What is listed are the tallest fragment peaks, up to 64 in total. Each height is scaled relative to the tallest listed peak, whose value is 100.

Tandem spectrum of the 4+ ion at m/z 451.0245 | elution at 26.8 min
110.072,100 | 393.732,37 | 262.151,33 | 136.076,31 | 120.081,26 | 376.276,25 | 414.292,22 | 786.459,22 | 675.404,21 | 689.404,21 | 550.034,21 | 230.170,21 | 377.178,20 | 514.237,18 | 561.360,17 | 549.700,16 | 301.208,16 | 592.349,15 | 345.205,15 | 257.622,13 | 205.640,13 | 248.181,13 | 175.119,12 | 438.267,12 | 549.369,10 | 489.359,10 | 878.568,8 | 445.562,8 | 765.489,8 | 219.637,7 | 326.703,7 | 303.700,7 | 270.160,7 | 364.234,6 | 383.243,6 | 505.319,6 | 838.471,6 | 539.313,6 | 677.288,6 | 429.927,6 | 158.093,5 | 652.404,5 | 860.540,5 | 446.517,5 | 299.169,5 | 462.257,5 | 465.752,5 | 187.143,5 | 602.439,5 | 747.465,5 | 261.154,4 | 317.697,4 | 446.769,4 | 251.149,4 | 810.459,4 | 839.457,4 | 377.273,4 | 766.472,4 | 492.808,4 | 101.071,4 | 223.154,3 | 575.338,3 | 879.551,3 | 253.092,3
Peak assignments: 376.28 y1 +K(tmt), 505.32 y2 +E, 592.35 y3 +S, 689.40 y4 +P, 345.21 y4++, 786.46 y5 +P, 393.73 y5++, 462.26 y6++ +H, 301.21 b1 +(tmt)-A, 438.27 b2 +H, 219.64 b2++, 539.31 b3 +T, 270.16 b3++, 652.40 b4 +L, 326.70 b4++, 765.49 b5 +I, 383.24 b5++, 878.57 b6 +L, 261.15 b3-H2O++, 317.70 b4-H2O++, 747.47 b5-H2O, 446.52 precursor-H2O++++, 446.77 precursor-NH3++++, 223.15 int. LH-CO, 251.15 int. LH, 364.23 int. ILH, 110.07 immonium H, 230.17 tag ion
Top candidate: (tmt)-AHTLILHPPSEK(tmt) - 99%
Explained intensity: 49%
Bond coverage: 11 of 11
From protein: Endoplasmic reticulum transmembrane helix translocase (Atp13a1, A6KAB6)
Position in protein: 761-772
Taxon: Rattus norvegicus
Measured neutral mass: 1800.069 Da
Likely co-fragmented peptide: (tmt)-ALFNYHDSR, charge 3, m/z 451.24; its peaks: 175.12 y1, 262.15 y2, 377.18 y3, 414.29 b2, 514.24 y4, 561.36 b3, 675.40 b4, 838.47 b5

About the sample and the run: The sample analysed here came from Rattus norvegicus. Experimental condition: material: adenohypophysis; multiplexed conditions: negative control and GnRH (gonadorelin) treated. Protease for the digest: trypsin. The fragmentation method was HCD, and the measurements were made on Q Exactive HF.